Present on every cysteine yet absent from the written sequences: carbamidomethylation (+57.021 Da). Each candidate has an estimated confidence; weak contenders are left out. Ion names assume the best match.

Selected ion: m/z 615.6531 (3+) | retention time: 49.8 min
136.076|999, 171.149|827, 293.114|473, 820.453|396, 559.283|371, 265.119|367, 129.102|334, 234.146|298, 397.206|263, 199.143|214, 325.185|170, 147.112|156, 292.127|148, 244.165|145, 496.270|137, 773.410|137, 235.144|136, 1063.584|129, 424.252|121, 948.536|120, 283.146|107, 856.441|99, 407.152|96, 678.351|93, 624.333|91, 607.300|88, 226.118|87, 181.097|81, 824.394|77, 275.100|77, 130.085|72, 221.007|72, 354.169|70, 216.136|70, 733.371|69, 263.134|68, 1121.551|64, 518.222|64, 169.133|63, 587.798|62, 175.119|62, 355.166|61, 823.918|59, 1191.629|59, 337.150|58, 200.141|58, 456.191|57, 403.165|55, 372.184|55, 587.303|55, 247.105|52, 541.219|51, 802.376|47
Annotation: 147.112 = y1 | 234.146 = y2 | 397.206 = y3 | 496.270 = y4 | 624.333 = y5 | 820.453 = y7 | 948.536 = y8 | 1063.584 = y9 | 1191.629 = y10 | 199.143 = b2 | 129.102 = y1-18 | 130.085 = y1-17 | 216.136 = y2-18 | 607.300 = y5-17 | 587.798 = y10-17^2+ | 733.371 = y12-18^2+ | 171.149 = a2 | 265.119 = int. YE-28 | 275.100 = int. YE-18 | 292.127 = int. YQ | 293.114 = int. YE | 325.185 = int. PVQ | 372.184 = int. QDK | 407.152 = int. YQD | 424.252 = int. PVQV | 136.076 = imm. Y
Interpretation: VVYEYQDKPVQVYSK (firm)
Modifications: none
Theoretical neutral mass: 1843.9356 Da
Error: +1.0 ppm
Intensity explained: 71%
Backbone bonds with an ion: 10 of 14
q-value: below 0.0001
Protein match: Penicillin-binding protein 1B (pbp1B, A0A0H2URX1)
Position in protein: 596-610
Precursor neutral mass: 1843.937 Da

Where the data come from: The sample was obtained from Streptococcus pneumoniae TIGR4. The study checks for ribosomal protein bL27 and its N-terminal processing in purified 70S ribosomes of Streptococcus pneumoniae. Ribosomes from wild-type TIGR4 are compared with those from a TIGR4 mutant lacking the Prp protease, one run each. Sample details: strain: TIGR4; material: purified 70S ribosome; genotype: wild type; extract: in-gel trypsin digest, three gel slices. Cleaved with trypsin. MS used: Q Exactive HF.